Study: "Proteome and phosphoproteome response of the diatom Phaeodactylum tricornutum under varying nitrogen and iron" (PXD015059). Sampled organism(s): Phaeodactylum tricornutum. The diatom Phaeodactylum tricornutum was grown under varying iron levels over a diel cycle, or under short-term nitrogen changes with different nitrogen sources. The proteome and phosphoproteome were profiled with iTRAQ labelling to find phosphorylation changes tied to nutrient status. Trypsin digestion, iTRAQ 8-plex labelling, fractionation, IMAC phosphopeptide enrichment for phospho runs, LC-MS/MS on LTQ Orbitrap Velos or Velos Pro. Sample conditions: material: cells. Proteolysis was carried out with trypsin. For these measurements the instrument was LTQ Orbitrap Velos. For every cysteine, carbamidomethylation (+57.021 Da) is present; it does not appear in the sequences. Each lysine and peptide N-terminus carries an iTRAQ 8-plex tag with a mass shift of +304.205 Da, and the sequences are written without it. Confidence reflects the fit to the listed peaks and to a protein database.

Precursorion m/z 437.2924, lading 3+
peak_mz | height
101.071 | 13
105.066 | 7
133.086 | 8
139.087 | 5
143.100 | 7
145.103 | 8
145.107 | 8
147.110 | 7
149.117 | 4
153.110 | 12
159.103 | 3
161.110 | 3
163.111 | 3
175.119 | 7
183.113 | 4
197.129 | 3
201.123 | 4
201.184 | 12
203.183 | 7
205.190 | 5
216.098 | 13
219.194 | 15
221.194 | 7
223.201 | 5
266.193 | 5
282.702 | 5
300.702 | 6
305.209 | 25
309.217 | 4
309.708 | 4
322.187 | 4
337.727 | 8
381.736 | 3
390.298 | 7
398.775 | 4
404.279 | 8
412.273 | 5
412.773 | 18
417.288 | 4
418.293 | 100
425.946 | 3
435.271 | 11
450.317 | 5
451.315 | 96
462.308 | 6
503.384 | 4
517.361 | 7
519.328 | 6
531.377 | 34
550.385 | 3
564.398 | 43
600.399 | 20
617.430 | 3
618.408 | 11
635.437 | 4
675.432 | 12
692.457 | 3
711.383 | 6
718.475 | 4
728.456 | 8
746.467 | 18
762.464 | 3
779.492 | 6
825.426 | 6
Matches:
#1 LLGSALK [70%]
#2 ILGSAIK [15%]
#3 LLSGALK [5%]
Measured neutral mass: 1308.855 Da
Fragment assignments under the best match: 216.098 (internal GSA); 282.702 (y2²⁺); 305.209 (intact tag); 309.708 (y3-NH3²⁺); 381.736 (y5-NH3²⁺); 390.298 (a1); 418.293 (b1); 451.315 (y1); 503.384 (a2); 531.377 (b2); 564.398 (y2); 618.408 (y3-NH3); 635.437 (y3); 675.432 (b4); 718.475 (a5); 728.456 (b5-H2O); 746.467 (b5); 762.464 (y5-NH3); 779.492 (y5)